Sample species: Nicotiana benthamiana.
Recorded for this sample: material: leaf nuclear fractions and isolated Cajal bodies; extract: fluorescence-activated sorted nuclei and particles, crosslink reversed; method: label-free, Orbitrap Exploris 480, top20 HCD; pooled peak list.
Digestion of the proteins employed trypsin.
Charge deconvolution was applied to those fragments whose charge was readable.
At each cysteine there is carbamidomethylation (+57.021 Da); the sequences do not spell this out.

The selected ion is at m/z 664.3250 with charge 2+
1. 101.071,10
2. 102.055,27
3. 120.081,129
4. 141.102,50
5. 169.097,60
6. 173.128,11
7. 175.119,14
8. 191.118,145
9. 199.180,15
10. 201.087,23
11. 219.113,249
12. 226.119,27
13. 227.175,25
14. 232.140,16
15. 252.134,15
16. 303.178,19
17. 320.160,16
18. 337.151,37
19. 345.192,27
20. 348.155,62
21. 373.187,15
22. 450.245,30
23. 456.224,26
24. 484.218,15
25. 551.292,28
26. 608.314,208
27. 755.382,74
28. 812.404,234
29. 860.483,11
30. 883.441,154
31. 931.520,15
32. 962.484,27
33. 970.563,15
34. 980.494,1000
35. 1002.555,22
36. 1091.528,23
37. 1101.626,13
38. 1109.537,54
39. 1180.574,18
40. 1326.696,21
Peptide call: FAEPAGFGTFAGR (confident)
Mods: none | Chemical formula: C62H86N16O17 | Error: -0.2 ppm | Bond coverage: 12 of 12 | Residues whose order the peaks leave open: none
Identified fragments: 102.06 is Imm-E, 120.08 is Imm-F, 141.10 is internal PA-CO, 169.10 is internal PA, 175.12 is y1, 191.12 is a2, 201.09 is internal AE, 219.11 is b2, 226.12 is internal PAG, 232.14 is y2, 303.18 is y3, 320.16 is a3, 348.16 is b3, 373.19 is internal PAGF, 450.25 is y4, 551.29 is y5, 608.31 is y6, 755.38 is y7, 812.40 is y8, 883.44 is y9, 962.48 is y10-H2O, 980.49 is y10, 1091.53 is y11-H2O, 1109.54 is y11, 1180.57 is y12